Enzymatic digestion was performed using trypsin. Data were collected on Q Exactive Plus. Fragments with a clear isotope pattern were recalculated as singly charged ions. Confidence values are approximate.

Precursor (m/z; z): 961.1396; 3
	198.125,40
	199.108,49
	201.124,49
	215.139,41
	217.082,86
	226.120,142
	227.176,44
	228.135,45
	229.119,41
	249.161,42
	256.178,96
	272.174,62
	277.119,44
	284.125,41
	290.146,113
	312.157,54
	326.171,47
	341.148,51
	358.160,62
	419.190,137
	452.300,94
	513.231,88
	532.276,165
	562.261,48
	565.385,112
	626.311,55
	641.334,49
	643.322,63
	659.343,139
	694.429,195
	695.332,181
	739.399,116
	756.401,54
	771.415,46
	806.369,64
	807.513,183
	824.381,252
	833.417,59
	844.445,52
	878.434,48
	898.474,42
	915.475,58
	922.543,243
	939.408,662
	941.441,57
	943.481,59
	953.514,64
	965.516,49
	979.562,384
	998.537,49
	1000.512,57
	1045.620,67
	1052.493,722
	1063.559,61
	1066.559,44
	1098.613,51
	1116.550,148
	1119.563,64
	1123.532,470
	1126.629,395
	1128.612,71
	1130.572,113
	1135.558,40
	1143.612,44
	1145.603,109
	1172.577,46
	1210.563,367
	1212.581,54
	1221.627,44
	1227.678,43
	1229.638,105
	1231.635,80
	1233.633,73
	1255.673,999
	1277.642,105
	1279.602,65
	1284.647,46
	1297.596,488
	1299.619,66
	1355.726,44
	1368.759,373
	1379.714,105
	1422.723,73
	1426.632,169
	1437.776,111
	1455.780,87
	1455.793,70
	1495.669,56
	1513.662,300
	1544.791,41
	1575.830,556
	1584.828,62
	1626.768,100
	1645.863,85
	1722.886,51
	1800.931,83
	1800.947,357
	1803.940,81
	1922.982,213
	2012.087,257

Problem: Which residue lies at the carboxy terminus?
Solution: R, that is, arginine.

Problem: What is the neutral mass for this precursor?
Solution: 2880.397 Da [(m/z − 1.00728) × 3].

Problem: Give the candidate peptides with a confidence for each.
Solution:
1. RVPVLEIDGFELSESSAIDEYLEDR [0.99]

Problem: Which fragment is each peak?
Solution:
int(LS)	201.124
int(SE)	217.082
int(ID)	229.119
b_2	256.178
int(FE)	277.119
y_2	290.146
int(EID)	358.160
y_3	419.190
b_4	452.300
y_4	532.276
b_5	565.385
b_6	694.429
y_5	695.332
y_6-18	806.369
b_7	807.513
y_6	824.381
b_17(2+)	915.475
b_8	922.543
y_7	939.408
b_9	979.562
y_8	1052.493
y_9	1123.532
b_10	1126.629
y_10	1210.563
a_11	1227.678
b_11	1255.673
y_11	1297.596
b_12	1368.759
y_12	1426.632
b_13-18	1437.776
b_13	1455.780
y_13-18	1495.669
y_13	1513.662
b_14	1584.828
y_14	1626.768

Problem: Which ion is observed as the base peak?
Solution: The ion observed at m/z 1255.673 is b_11. It represents the first 11 residues (RVPVLEIDGFE), charge 1+.

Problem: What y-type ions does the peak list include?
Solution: y2, y3, y4, y5, y6, y7, y8, y9, y10, y11, y12, y13 and y14.